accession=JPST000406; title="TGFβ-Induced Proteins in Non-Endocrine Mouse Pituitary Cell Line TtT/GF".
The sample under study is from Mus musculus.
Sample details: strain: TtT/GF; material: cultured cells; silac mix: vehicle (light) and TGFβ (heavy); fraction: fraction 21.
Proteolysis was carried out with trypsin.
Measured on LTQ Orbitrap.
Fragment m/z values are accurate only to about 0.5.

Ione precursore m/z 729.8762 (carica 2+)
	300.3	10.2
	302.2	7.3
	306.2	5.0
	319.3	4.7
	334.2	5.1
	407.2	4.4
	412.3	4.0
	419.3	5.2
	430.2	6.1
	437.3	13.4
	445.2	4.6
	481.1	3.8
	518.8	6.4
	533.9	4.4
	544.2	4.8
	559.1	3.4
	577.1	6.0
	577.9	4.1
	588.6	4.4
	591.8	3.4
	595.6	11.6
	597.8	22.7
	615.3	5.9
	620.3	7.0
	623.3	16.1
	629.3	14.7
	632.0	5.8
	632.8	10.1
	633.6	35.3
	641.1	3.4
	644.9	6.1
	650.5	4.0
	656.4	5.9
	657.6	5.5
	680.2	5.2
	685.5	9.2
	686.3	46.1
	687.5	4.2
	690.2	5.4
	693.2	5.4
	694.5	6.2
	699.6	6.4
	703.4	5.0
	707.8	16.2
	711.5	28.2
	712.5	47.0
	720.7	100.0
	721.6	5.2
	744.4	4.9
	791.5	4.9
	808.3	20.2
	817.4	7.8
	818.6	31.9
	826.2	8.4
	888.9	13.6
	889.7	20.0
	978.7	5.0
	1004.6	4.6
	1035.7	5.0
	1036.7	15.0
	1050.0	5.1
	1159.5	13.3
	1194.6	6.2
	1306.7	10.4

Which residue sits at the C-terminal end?
Lysine, K.

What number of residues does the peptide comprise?
Residues: 13.

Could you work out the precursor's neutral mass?
Mass (neutral) 1457.738 Da, computed as (m/z − 1.00728) × 2.

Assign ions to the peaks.
300.3 y2 +FK[Label:13C(6)]; 437.3 y3 +H; 633.6 y5 +PV; 818.6 y7 +GQ; 889.7 y8 +A; 1036.7 y9 +F; 518.8 y9++; 1194.6 y11 +GT; 597.8 y11++; 826.2 b8; 1159.5 b11 +PVH; 1306.7 b12 +F; 419.3 y3-H2O; 744.4 y6-NH3; 623.3 b6-H2O; 680.2 b7-H2O; 808.3 b8-H2O; 1004.6 b10-H2O; 720.7 p-H2O++

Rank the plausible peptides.
YTGTFAGQPVHFK[Label:13C(6)] - firm, 99%

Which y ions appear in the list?
y2, y3, y5, y7, y8, y9 and y11.